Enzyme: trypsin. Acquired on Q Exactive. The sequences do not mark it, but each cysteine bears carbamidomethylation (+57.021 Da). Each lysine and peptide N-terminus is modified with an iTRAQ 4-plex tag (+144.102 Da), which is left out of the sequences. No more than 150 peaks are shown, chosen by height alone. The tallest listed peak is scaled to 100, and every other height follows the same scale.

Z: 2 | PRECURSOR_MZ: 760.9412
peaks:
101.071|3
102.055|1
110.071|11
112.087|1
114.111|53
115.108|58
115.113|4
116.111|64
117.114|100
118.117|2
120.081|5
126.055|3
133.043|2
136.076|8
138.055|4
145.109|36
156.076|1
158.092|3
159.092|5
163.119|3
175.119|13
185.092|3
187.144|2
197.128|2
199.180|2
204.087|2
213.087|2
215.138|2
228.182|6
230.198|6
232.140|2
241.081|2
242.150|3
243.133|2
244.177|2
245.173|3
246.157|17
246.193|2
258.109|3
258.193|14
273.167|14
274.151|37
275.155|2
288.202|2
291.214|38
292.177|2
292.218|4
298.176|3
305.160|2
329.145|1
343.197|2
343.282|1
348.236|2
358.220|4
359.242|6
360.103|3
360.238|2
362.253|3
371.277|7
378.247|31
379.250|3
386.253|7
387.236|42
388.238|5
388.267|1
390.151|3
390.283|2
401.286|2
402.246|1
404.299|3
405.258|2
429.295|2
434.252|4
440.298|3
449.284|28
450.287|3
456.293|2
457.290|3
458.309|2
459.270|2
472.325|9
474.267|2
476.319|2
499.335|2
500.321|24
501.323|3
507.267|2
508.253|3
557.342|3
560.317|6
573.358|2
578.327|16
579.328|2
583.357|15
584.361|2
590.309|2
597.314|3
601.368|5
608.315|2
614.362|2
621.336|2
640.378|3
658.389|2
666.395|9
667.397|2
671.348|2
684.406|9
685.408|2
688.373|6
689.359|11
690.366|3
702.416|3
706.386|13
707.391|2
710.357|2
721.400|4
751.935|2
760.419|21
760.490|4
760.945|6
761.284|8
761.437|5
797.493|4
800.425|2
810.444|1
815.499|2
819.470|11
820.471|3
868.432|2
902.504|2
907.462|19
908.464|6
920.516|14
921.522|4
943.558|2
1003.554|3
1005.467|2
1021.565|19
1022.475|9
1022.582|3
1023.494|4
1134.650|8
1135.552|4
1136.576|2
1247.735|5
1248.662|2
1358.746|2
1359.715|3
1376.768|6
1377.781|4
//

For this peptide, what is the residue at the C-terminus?
Lysine, written K.

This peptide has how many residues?
The peptide has 11 residues.

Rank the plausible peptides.
  ELLTTLQEASK (confidence 99%)

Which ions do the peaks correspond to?
  291.214 y1
  378.247 y2
  449.284 y3
  578.327 y4
  706.386 y5
  819.470 y6
  920.516 y7
  1021.565 y8
  1134.650 y9
  1247.735 y10
  274.151 b1
  387.236 b2
  500.321 b3
  601.368 b4
  702.416 b5
  815.499 b6
  943.558 b7
  360.238 y2-H2O
  560.317 y4-H2O
  688.373 y5-H2O
  689.359 y5-NH3
  902.504 y7-H2O
  1003.554 y8-H2O
  583.357 b4-H2O
  684.406 b5-H2O
  797.493 b6-H2O
  246.157 a1
  359.242 a2
  472.325 a3
  751.935 precursor-H2O(2+)
  760.945 precursor(2+)
  187.144 LT-CO internal
  197.128 LT-H2O internal
  215.138 LT internal
  242.150 LQ internal
  258.109 QE internal
  329.145 QEA internal
  343.197 TLQ internal
  101.071 imm(Q)
  102.055 imm(E)
  145.109 intact tag
  114.111 tag reporter
  115.108 tag reporter
  115.113 tag reporter
  116.111 tag reporter
  117.114 tag reporter
  118.117 tag reporter+i
  275.155 b1+i
  292.218 y1+i
  379.250 y2+i
  388.238 b2+i
  450.287 y3+i
  501.323 b3+i
  579.328 y4+i
  584.361 b4-H2O+i
  685.408 b5-H2O+i
  690.366 y5-NH3+i
  707.391 y5+i
  820.471 y6+i
  921.522 y7+i

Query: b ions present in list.
b1, b2, b3, b4, b5, b6 and b7.